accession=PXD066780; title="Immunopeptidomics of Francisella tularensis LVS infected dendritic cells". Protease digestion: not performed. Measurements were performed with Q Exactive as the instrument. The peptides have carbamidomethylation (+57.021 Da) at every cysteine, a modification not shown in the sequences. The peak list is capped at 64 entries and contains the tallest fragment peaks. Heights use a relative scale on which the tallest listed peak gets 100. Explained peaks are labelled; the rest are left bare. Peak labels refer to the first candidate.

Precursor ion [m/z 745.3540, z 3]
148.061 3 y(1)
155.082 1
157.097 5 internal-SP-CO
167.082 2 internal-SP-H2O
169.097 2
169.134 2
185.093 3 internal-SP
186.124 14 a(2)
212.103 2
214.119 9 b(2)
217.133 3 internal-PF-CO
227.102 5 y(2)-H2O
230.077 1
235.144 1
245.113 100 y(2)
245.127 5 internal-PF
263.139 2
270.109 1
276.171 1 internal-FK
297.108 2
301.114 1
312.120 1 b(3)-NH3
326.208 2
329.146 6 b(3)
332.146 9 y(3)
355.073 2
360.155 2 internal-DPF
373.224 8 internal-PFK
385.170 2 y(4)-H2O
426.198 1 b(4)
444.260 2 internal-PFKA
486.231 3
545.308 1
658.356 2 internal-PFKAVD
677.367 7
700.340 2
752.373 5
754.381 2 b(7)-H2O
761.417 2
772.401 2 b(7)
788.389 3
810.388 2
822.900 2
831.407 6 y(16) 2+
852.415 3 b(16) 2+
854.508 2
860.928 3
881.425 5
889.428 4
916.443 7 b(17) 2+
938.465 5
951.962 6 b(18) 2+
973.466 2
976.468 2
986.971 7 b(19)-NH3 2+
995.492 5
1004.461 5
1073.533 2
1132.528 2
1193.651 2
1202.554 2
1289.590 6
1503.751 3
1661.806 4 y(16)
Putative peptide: NVDPFKAVDTNRASMGQASPE (99%)
Modifications: none; Calculated monoisotopic mass: 2233.0433 Da; Bonds covered: 10 of 20; From protein: Plexin domain-containing protein 2 (Plxdc2, Q9DC11); Position in protein: 68-88; Precursor neutral mass: 2233.040 Da